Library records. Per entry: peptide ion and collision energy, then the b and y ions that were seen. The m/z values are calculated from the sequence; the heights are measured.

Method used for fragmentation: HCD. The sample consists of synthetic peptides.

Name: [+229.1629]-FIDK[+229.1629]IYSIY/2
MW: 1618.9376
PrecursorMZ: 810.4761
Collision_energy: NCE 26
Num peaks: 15
295.165 20 y2
377.239 70 b1
481.807 50 b4 2+
490.323 60 b2
538.349 200 b5 2+
605.350 300 b3
619.881 290 b6 2+
663.397 529 b7 2+
719.939 999 b8 2+
962.608 20 b4
1015.603 310 y6
1075.692 40 b5
1130.630 70 y7
1243.714 80 y8
1325.787 20 b7

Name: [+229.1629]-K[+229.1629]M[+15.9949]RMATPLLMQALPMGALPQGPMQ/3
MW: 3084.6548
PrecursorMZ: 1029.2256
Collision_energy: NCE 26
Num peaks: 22
147.076 60 y1
278.117 20 y2
375.170 150 y3
432.191 260 y4
560.250 20 y5
597.349 20 b6 2+
657.302 859 y6
702.417 20 b8 2+
758.959 30 b9 2+
770.387 80 y7
824.479 30 b10 2+
888.509 60 b11 2+
924.027 160 b12 2+
980.569 559 b13 2+
1094.616 80 b15 2+
1123.126 40 b16 2+
1126.538 130 y11
1158.645 300 b17 2+
1193.690 30 b6
1215.187 999 b18 2+
1327.743 180 b20 2+
1356.254 130 b21 2+

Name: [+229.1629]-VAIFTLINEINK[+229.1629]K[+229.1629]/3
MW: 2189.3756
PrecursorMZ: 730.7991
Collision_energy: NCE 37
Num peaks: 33
329.239 999 b1
367.270 129 y2 2+
376.276 532 y1
400.276 951 b2
424.292 242 y3 2+
480.834 628 y4 2+
513.360 886 b3
545.355 258 y5 2+
602.377 467 y6 2+
658.919 403 y7 2+
660.428 612 b4
715.461 322 y8 2+
733.534 193 y2
761.476 919 b5
765.985 354 y9 2+
839.519 806 y10 2+
847.577 758 y3
874.560 725 b6
896.061 322 y11 2+
908.061 210 b12 2+
931.579 790 y12 2+
960.661 387 y4
987.644 338 b7
1089.703 258 y5
1101.687 161 b8
1203.746 725 y6
1230.729 226 b9
1316.830 338 y7
1343.814 81 b10
1429.914 145 y8
1457.857 48 b11
1530.962 113 y9
1678.030 113 y10

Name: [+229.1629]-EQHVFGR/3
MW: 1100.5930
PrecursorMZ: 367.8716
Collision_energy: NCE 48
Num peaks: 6
175.119 440 y1
232.140 140 y2
359.213 999 b1
379.209 280 y3
478.277 100 y4
487.271 260 b2